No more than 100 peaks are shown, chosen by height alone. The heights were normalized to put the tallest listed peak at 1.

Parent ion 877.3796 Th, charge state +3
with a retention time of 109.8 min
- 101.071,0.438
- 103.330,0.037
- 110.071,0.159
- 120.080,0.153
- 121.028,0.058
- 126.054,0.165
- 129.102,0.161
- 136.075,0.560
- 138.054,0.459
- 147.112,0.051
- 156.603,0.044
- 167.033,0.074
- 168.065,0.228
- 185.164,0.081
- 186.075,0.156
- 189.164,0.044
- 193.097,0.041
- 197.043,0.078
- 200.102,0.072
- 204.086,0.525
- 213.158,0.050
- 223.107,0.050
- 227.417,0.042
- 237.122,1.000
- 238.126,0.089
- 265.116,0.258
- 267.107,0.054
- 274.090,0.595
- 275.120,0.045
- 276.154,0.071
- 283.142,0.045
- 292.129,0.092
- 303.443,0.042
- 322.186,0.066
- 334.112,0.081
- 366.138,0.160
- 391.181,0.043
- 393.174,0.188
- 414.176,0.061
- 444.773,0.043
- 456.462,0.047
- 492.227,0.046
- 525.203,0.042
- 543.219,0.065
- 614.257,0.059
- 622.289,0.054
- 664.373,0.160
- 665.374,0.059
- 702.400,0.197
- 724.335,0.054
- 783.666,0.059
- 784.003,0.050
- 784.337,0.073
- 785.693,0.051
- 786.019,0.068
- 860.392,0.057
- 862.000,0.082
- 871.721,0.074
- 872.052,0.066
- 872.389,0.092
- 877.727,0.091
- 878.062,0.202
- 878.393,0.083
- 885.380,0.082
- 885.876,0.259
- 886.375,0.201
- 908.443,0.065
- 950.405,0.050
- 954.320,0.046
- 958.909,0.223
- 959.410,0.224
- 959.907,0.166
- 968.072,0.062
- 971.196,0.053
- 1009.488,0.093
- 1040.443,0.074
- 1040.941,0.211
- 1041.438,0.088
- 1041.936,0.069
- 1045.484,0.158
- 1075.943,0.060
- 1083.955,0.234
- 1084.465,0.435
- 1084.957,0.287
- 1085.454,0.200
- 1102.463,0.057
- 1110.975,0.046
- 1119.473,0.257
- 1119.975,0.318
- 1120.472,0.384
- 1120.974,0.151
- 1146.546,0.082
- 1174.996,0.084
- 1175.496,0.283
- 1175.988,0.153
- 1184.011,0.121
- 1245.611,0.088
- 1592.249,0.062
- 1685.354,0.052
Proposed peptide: TYQASYFYC(+57.02)DANHTEDTIQFR
Estimated confidence: very strong, 99%
Formula: C116H160N30O39S
Theoretical neutral mass: 2629.1180 Da
Species: Equus caballus
Measured neutral mass: 2629.117 Da
Assigned peaks: 237.122 -> a2, 136.075 -> Y immonium, 101.071 -> Q immonium, 1084.465 -> y17²⁺+i, 1120.472 -> y18²⁺+2i, 1119.975 -> y18²⁺+i, 1084.957 -> y17²⁺+2i, 265.116 -> b2, 1119.473 -> y18²⁺, 1083.955 -> y17²⁺, 959.410 -> y15²⁺+i, 958.909 -> y15²⁺, 1085.454 -> y17²⁺+3i, 393.174 -> b3, 959.907 -> y15²⁺+2i, 664.373 -> y5, 110.071 -> H immonium, 120.080 -> F immonium, 1120.974 -> y18²⁺+3i, 1009.488 -> y8, 238.126 -> a2+i, 1174.996 -> y19-NH3²⁺, 1146.546 -> y9, 885.380 -> y14²⁺, 1040.443 -> y16²⁺, 322.186 -> y2, 908.443 -> y7, 665.374 -> y5+i, 622.289 -> y10-NH3²⁺, 950.405 -> y15-NH3²⁺

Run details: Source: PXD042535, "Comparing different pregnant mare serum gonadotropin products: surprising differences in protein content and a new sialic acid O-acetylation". This one is from Equus caballus. Conditions of this sample: material: pregnant mare serum gonadotropin product; product: company D. Proteolysis was carried out with trypsin. The instrument in this experiment was Q Exactive.